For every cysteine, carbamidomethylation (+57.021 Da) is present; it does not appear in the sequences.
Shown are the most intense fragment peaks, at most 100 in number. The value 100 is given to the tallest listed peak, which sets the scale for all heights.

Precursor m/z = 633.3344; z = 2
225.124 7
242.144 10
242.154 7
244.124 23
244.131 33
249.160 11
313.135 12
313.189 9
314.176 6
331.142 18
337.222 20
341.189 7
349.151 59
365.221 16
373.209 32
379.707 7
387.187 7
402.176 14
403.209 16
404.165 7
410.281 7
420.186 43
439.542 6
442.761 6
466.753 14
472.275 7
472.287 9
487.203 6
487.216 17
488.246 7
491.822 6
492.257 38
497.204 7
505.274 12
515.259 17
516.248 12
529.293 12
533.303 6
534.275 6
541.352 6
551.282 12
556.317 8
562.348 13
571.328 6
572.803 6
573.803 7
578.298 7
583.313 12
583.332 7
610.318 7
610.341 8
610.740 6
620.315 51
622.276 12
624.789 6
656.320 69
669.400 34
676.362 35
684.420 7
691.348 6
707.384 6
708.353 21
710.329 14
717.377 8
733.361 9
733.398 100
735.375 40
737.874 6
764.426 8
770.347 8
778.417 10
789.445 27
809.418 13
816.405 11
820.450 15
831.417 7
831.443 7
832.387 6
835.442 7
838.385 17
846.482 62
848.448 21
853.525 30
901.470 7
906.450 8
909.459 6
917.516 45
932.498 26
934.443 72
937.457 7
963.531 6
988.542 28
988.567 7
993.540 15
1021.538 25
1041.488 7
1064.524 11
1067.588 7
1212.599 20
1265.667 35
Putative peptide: NSFAILQGLM[+15.9949]R, 0.99
Chemical formula: C55H92N16O16S
Cleavages seen: 5 of 10
Measured neutral mass: 1264.654 Da
Fragment matches:
733.398,y6+
846.482,y7+
349.151,b3+
620.315,y5+
917.516,y8+
420.186,b4+
492.257,y4+
1265.667,precursor+
669.400,y6-CH4SO+
853.525,y8-CH4SO+
331.142,b3-H2O+
515.259,b5-H2O+
402.176,b4-H2O+
516.248,b5-NH3+
556.317,y5-CH4SO+
Looks chimeric with: YLAQIFGVPEK (2+, m/z 632.85): y3+ 373.209, y4+ 472.275, y5+ 529.293, y6+ 676.362, y7+ 789.445, y9+ 988.542

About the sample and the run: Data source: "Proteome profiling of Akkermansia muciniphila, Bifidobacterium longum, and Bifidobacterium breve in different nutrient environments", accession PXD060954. The sample comes from Akkermansia muciniphila ATCC BAA-835. Recorded for this sample: strain: ATCC BAA-835; treatment: monoculture; medium: BHI base medium; material: cell pellet; time: 24 h. Protein cleavage by trypsin. Which instrument? timsTOF Pro.